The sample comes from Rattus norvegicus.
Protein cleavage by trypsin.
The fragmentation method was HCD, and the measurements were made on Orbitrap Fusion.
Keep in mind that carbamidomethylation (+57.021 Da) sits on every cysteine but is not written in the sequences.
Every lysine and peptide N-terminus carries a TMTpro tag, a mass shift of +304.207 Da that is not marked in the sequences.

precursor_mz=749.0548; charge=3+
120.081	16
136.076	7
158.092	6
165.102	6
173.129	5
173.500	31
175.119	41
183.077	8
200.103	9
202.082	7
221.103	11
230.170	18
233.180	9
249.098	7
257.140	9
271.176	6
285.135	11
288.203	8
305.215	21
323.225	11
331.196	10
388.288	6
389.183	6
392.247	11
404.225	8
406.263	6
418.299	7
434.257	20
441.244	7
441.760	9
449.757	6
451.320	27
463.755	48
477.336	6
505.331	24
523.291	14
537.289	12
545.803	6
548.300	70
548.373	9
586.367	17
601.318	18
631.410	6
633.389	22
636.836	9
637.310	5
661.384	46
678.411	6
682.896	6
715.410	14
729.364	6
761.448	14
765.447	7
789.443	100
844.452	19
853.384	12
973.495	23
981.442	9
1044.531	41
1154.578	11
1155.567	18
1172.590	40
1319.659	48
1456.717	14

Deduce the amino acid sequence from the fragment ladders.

For precursor m/z 749.0548 and charge 3+: neutral mass 2244.143 Da.

Here is the y series, read from the C-terminus and starting from water plus a proton (19.018):
y1 175.119: +156.101 = R
y2 288.203: +113.084 = L/I
y(n) 586.367: +298.164 = an unread stretch
y(n) 715.410: +129.043 = E
y(n) 844.452: +129.042 = E
y(n) 973.495: +129.043 = E
y(n) 1044.531: +71.036 = A
y(n) 1172.590: +128.059 = Q
y(n) 1319.659: +147.069 = F
y(n) 1456.717: +137.058 = H
Whole peptide (MH+) minus the last y ion: 788.43 = an unread stretch

For the b series, read from the N-terminus and start from a proton (1.007):
b1 434.257: +433.250 = E with the terminal +304.21
b2 548.300: +114.043 = N
b3 661.384: +113.084 = L/I
b4 789.443: +128.059 = Q

Combined: ENLQHFQAEEE[298.164 Da]LR. These steps give only the mass of each gap. Read L as L or I.

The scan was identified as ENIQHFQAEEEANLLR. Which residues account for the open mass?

ANL accounts for the 298.164 gap (calc. 298.164).
The whole peptide comes to 2244.146 Da, against 2244.143 measured.

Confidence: almost certain, 99%
Assignments: 120.081 -> immonium F, 158.092 -> y_1-NH3, 175.119 -> y_1, 200.103 -> internal-QA, 257.140 -> internal-HF-CO, 271.176 -> y_2-NH3, 285.135 -> internal-HF, 288.203 -> y_2, 305.215 -> tag ion, 406.263 -> a_1, 434.257 -> b_1, 463.755 -> b_5(2+), 537.289 -> b_6(2+), 548.300 -> b_2, 586.367 -> y_5, 601.318 -> b_7(2+), 633.389 -> a_3, 636.836 -> b_8(2+), 661.384 -> b_3, 715.410 -> y_6, 761.448 -> a_4, 789.443 -> b_4, 844.452 -> y_7, 973.495 -> y_8, 1044.531 -> y_9, 1154.578 -> y_10-H2O, 1155.567 -> y_10-NH3, 1172.590 -> y_10, 1319.659 -> y_11, 1456.717 -> y_12